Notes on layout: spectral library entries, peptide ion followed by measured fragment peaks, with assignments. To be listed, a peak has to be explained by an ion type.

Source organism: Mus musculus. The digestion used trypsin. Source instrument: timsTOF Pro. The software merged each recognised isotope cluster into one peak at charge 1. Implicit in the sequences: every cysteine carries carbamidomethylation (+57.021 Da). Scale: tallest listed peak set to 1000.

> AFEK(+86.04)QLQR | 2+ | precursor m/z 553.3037
1. 303.1754;62 y2
2. 379.7291;113 y5^2
3. 416.2626;78 y3
4. 472.2422;61 int(EK(+86.04)Q)
5. 527.2880;44 y4-NH3
6. 544.3193;272 y4
7. 544.7903;141 prec-NH3^2
8. 562.2853;56 b4
9. 673.3179;32 b5-NH3
10. 690.3456;99 b5
11. 758.4527;619 y5
12. 803.4314;93 b6
13. 869.4917;104 y6-H2O
14. 887.4929;776 y6
15. 1034.5634;148 y7
16. 1105.5986;1000 prec
Est. probability: 90%